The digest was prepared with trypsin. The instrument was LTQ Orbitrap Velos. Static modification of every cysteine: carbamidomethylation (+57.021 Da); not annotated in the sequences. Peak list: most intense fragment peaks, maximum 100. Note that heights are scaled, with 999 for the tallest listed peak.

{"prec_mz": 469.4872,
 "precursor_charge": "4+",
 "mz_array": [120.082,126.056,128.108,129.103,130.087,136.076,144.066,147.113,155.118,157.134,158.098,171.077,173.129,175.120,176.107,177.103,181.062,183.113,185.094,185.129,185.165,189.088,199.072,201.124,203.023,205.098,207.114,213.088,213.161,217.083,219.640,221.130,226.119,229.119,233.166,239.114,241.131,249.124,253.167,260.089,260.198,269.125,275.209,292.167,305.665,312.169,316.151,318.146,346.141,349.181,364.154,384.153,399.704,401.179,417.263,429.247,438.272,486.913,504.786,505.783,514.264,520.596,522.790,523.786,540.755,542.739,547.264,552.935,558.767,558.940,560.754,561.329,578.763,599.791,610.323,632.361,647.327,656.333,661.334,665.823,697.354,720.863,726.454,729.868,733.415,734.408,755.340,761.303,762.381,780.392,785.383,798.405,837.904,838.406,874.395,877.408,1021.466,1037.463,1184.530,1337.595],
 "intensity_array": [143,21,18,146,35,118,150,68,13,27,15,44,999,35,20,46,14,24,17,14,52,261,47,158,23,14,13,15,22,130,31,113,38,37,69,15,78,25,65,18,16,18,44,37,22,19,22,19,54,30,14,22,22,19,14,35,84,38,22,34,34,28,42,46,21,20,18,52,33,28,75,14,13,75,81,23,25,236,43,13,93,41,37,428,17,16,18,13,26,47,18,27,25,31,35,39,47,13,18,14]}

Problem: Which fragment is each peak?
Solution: {"y1": 147.113, "y2": 275.209, "y3": 438.272, "y3^2": 219.640, "y5": 610.323, "y5^2": 305.665, "y6": 697.354, "y6^2": 349.181, "y7": 798.405, "y7^2": 399.704, "y10^2": 599.791, "y11^2": 656.333, "y12^2": 729.868, "y12^3": 486.913, "y13^2": 780.392, "y13^3": 520.596, "y14^2": 837.904, "y14^3": 558.940, "b2": 201.124, "b3": 316.151, "y1-H2O": 129.103, "y1-NH3": 130.087, "y11-H2O^2": 647.327, "y12-H2O^2": 720.863, "b2-H2O": 183.113, "a2": 173.129, "int TS-H2O": 171.077, "int TS": 189.088, "int DT-H2O": 199.072, "int DT": 217.083, "int TF-CO": 221.130, "int LD": 229.119, "int TF": 249.124, "int SGD": 260.089, "int YK": 292.167, "int DTF-H2O": 346.141, "int DTF": 364.154, "int RED": 401.179, "int FIR": 417.263, "int IRED": 514.264, "immonium F": 120.082, "immonium Y": 136.076, "y14^2 isotope": 838.406}

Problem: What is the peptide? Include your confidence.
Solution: SLDTFIREDTSGDYKK [0.99]

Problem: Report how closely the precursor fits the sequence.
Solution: +7.4 ppm, based on a calculated m/z of 469.4837.

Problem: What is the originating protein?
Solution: Annexin (MGAL_10B077544, A0A8B6CAA6), residues 462 to 477.

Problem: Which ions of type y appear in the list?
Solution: y1, y2, y3, y5, y6, y7, y10, y11, y12, y13 and y14.